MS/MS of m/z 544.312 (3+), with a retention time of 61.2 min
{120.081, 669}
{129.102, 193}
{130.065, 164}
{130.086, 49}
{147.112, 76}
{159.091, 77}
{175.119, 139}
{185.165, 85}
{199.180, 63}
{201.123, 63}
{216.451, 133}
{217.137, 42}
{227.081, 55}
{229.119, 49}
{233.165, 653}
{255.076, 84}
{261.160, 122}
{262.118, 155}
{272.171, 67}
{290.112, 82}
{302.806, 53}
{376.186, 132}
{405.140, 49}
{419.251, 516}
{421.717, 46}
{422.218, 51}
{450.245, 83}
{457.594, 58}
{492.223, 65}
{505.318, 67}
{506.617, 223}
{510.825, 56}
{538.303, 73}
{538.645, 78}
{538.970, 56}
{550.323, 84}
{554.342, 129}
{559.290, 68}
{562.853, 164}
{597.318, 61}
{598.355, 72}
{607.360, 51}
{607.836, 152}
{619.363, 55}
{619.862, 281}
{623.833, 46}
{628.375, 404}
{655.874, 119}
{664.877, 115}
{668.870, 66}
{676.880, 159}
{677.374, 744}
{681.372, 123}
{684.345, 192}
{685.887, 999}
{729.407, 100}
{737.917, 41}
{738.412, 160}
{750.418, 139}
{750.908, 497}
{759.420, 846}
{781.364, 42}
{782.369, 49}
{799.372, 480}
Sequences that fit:
* LFDMSGVRLARLPR: 0.99
Mods: none; Calculated monoisotopic mass: 1629.9137 Da; Share of listed intensity explained: 65%; Cleavages seen: 7 of 13; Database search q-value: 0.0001; Taxon: Mus musculus; Observed mass: 1629.914 Da; Residues whose order the peaks leave open: S5-R11
Peak assignments:
{120.081, 669} <imm(F)>
{129.102, 193} <unassigned>
{130.065, 164} <unassigned>
{130.086, 49} <unassigned>
{147.112, 76} <unassigned>
{159.091, 77} <unassigned>
{175.119, 139} <y(1)>
{185.165, 85} <unassigned>
{199.180, 63} <unassigned>
{201.123, 63} <unassigned>
{216.451, 133} <unassigned>
{217.137, 42} <unassigned>
{227.081, 55} <unassigned>
{229.119, 49} <unassigned>
{233.165, 653} <a(2)>
{255.076, 84} <unassigned>
{261.160, 122} <b(2)>
{262.118, 155} <unassigned>
{272.171, 67} <y(2)>
{290.112, 82} <unassigned>
{302.806, 53} <unassigned>
{376.186, 132} <b(3)>
{405.140, 49} <unassigned>
{419.251, 516} <y(11)³⁺>
{421.717, 46} <unassigned>
{422.218, 51} <unassigned>
{450.245, 83} <unassigned>
{457.594, 58} <y(12)³⁺>
{492.223, 65} <unassigned>
{505.318, 67} <unassigned>
{506.617, 223} <y(13)³⁺>
{510.825, 56} <y(9)-NH3²⁺>
{538.303, 73} <prec-H2O³⁺>
{538.645, 78} <unassigned>
{538.970, 56} <unassigned>
{550.323, 84} <unassigned>
{554.342, 129} <y(10)-NH3²⁺>
{559.290, 68} <unassigned>
{562.853, 164} <y(10)²⁺>
{597.318, 61} <unassigned>
{598.355, 72} <unassigned>
{607.360, 51} <unassigned>
{607.836, 152} <unassigned>
{619.363, 55} <y(11)-H2O²⁺>
{619.862, 281} <y(11)-NH3²⁺>
{623.833, 46} <b(11)²⁺>
{628.375, 404} <y(11)²⁺>
{655.874, 119} <unassigned>
{664.877, 115} <unassigned>
{668.870, 66} <unassigned>
{676.880, 159} <y(12)-H2O²⁺>
{677.374, 744} <y(12)-NH3²⁺>
{681.372, 123} <unassigned>
{684.345, 192} <unassigned>
{685.887, 999} <y(12)²⁺>
{729.407, 100} <unassigned>
{737.917, 41} <unassigned>
{738.412, 160} <unassigned>
{750.418, 139} <y(13)-H2O²⁺>
{750.908, 497} <y(13)-NH3²⁺>
{759.420, 846} <y(13)²⁺>
{781.364, 42} <unassigned>
{782.369, 49} <unassigned>
{799.372, 480} <unassigned>

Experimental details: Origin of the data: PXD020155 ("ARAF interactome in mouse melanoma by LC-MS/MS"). Organism: Mus musculus. Recorded for this sample: strain: NRAS-mutated mouse melanoma cells; material: cultured melanoma cells; medium: HAM F-12 with 10% fetal bovine serum; extract: anti-ARAF immunoprecipitation, on-bead tryptic digest. Digest: trypsin. Acquisition details: instrument Q Exactive HF-X, fragmentation HCD.